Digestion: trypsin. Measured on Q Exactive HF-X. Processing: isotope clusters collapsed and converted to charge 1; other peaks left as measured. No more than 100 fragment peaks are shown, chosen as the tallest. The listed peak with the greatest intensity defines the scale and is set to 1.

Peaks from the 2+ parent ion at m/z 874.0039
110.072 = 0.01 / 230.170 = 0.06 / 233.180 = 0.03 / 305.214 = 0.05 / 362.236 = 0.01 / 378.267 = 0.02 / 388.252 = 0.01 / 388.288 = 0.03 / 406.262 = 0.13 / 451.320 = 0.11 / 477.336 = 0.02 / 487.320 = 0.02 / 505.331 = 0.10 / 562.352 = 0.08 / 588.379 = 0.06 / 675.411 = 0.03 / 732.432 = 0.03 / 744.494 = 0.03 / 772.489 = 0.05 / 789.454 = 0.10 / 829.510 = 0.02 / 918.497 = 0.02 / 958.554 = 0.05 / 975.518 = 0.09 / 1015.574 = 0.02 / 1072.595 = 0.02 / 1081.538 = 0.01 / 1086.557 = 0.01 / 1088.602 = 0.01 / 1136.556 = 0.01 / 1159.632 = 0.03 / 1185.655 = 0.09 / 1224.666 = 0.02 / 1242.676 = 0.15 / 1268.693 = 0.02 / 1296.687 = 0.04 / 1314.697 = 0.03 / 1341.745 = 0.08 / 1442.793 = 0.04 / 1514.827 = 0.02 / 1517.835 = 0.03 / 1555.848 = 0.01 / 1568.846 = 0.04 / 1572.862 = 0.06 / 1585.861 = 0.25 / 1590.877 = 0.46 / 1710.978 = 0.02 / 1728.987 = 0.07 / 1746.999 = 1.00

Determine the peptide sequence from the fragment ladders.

A precursor at m/z 874.0039 with charge 2+ means a neutral mass of 1745.993 Da.

Reading the y ions from the C-terminus, with water plus a proton (19.018) as the start:
y1 451.320: +432.302 = K(+304.21)
y2 588.379: +137.059 = H
y3 675.411: +87.032 = S
y4 732.432: +57.021 = G
y5 789.454: +57.022 = G
y6 918.497: +129.043 = E
y7 975.518: +57.021 = G
y8 1088.602: +113.084 = L/I
y9 1185.655: +97.053 = P
y10 1242.676: +57.021 = G
y11 1341.745: +99.069 = V
Beyond the last y ion, up to the whole peptide (MH+): 405.26 = T with the terminal +304.21

From the N-terminus, the b series, with one proton (1.007) as its origin:
b1 406.262: +405.255 = T with the terminal +304.21
b2 505.331: +99.069 = V
b3 562.352: +57.021 = G
b5 772.489: +210.137 = a gap that may be L/I + P (this step gives no order)
b6 829.510: +57.021 = G
b7 958.554: +129.044 = E
b8 1015.574: +57.020 = G
b9 1072.595: +57.021 = G
b10 1159.632: +87.037 = S
b11 1296.687: +137.055 = H
Between the last b ion and the whole peptide (MH+ - H2O): 432.30 = K(+304.21)

It matches [TMTpro]-TVGPLGEGGSHK[TMTpro], which is 1745.992 Da by calculation. Caveat: nothing in these steps tells L from I.

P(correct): 0.99
Assignments:
110.072  immonium H
305.214  tag ion
378.267  a1
406.262  b1
451.320  y1
477.336  a2
487.320  b2-18
505.331  b2
562.352  b3
588.379  y2
675.411  y3
732.432  y4
744.494  a5
772.489  b5
789.454  y5
829.510  b6
918.497  y6
958.554  b7
975.518  y7
1015.574  b8
1072.595  b9
1088.602  y8
1159.632  b10
1185.655  y9
1224.666  y10-18
1242.676  y10
1268.693  a11
1296.687  b11
1341.745  y11
1746.999  p